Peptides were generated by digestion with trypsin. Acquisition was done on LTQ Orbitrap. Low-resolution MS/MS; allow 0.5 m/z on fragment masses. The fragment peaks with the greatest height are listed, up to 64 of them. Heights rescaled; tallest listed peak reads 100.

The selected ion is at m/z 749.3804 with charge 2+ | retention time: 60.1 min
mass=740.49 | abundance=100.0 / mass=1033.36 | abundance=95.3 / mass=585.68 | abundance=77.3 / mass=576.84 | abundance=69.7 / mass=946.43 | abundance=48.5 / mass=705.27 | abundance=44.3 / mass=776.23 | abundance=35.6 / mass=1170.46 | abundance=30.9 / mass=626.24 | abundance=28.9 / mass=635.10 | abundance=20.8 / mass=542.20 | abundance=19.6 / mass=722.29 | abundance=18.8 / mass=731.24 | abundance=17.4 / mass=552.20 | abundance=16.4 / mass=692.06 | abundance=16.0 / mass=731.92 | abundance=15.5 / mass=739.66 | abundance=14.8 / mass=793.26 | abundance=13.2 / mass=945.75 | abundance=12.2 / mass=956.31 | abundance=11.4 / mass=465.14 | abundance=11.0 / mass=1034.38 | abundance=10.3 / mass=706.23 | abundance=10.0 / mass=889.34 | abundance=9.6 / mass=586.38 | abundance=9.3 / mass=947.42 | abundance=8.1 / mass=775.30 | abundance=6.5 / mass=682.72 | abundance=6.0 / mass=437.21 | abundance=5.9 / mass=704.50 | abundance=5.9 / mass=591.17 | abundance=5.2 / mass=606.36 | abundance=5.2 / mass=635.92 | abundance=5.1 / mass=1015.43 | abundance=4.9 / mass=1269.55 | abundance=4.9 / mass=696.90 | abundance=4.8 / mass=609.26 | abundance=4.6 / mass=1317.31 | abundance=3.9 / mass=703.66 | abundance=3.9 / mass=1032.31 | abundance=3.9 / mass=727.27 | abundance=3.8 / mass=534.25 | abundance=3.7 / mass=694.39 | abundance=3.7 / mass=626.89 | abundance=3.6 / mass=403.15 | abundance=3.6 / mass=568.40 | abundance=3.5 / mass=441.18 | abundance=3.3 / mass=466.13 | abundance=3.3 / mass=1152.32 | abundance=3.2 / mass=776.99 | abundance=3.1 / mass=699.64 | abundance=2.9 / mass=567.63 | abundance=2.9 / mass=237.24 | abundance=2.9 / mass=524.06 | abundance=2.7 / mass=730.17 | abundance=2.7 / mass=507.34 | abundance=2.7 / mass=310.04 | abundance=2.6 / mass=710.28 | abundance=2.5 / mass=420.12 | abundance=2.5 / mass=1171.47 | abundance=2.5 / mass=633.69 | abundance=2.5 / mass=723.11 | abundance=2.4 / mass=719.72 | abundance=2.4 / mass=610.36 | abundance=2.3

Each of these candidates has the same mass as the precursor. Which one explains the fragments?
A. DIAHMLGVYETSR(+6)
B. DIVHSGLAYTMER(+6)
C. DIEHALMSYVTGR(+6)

Best fit: B
Matched b and y fragment ions: 7 for A, 20 for B and 4 for C.

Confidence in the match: 99%
Peak assignments:
mz,ion
740.49,parent-H2O^2
1033.36,y9
585.68,y10^2
576.84,y10-H2O^2
946.43,y8
705.27,y5
776.23,y6
1170.46,y10
626.24,y11-H2O^2
635.10,y11^2
542.20,y4
722.29,b7
552.20,b5
692.06,y12^2
793.26,b8
956.31,b9
465.14,b4
1034.38,y9+i
706.23,y5+i
889.34,y7
947.42,y8+i
775.30,b8-H2O
437.21,a4
591.17,b6-H2O
1015.43,y9-H2O
1269.55,y11
609.26,b6
534.25,b5-H2O
694.39,a7
441.18,y3
466.13,b4+i
723.11,b7+i
610.36,b6+i